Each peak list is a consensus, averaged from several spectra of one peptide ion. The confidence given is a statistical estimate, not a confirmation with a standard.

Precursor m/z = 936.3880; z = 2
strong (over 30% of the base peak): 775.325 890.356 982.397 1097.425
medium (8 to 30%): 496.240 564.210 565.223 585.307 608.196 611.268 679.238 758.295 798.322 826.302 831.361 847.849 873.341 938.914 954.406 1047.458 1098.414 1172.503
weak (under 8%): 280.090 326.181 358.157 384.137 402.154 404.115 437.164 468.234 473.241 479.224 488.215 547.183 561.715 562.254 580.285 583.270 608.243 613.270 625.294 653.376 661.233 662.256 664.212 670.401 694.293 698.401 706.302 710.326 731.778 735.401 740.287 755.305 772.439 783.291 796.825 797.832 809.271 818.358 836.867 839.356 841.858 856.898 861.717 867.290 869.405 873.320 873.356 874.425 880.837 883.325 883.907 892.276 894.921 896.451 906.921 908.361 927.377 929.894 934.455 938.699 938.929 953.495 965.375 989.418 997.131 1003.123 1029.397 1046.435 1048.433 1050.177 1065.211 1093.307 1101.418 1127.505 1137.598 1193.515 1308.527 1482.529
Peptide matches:
1. QFC(cam)QDFGVDPGNNLTC(cam) 90%
Monoisotopic mass: 1870.7614 Da | Bonds covered: 7 of 15
Marked peaks:
y2	280.09
int. C(cam)QD	404.12
int. PGNNL	496.24
b4-NH3	547.18
b4	564.21
b5-H2O	661.23
b5	679.24
y7-NH3	758.30
y7	775.33
b6-NH3	809.27
b6	826.30
y8-NH3	873.32
b7	883.33
y8	890.36
parent-H2O^2+	927.38
a8	954.41
b8-NH3	965.38
b8	982.40
y9	989.42
y10-NH3	1029.40
y10	1046.44
b9	1097.43
b9 isotope	1098.41
y11	1193.52
y12	1308.53

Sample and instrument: Sample from Zea mays. Fragmentation = CID.